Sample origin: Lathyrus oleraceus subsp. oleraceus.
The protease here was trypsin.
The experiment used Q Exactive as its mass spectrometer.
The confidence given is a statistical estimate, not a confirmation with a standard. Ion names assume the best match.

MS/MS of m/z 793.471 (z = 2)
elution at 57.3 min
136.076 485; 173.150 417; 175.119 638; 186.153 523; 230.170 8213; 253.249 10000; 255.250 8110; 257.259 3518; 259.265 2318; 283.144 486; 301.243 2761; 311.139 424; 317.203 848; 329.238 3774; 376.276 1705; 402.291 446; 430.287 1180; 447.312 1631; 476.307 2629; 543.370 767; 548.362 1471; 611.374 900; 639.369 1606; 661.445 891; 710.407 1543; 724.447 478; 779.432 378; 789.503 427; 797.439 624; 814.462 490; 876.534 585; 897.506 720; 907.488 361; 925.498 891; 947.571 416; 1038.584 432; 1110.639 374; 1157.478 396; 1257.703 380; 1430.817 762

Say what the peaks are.
376.28	y1
447.31	y2
548.36	y3
661.45	y4
789.50	y5
876.53	y6
947.57	y7
1110.64	y8
1257.70	y9
329.24	b1
476.31	b2
639.37	b3
710.41	b4
797.44	b5
925.50	b6
1038.58	b7
430.29	y2-NH3
779.43	b5-H2O
907.49	b6-H2O
301.24	a1
611.37	a3
897.51	a6
136.08	Y immonium
230.17	intact tag

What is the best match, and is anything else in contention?
[+229.1629]-VFYASQLTAK[+229.1629]
P(correct): 0.99
Alternative assignments: none close

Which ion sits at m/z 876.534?
m/z 876.534 corresponds to y6, i.e. the last 6 residues (SQLTAK), charge 1+.